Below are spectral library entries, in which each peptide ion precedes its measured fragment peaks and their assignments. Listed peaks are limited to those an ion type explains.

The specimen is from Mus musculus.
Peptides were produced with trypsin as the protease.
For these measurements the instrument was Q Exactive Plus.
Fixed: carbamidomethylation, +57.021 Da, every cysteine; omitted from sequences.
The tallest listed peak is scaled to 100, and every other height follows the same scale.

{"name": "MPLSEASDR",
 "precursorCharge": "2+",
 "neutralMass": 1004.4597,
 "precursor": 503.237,
 "mz_array": [70.066, 84.045, 86.097, 102.055, 104.053, 112.087, 158.092, 175.118, 201.105, 229.099, 342.184, 428.710, 437.716, 448.215, 577.254, 664.288, 777.371, 874.424],
 "intensity_array": [81, 11, 100, 9, 67, 7, 7, 40, 13, 9, 18, 9, 38, 25, 14, 90, 49, 35],
 "label": ["imm P", "imm E-H2O", "imm L/I", "imm E", "imm M", "imm R-NH3", "y1-NH3", "y1", "a2", "b2", "b3", "y8-H2O^2", "y8^2", "y4", "y5", "y6", "y7", "y8"]}
Confidence: 0.99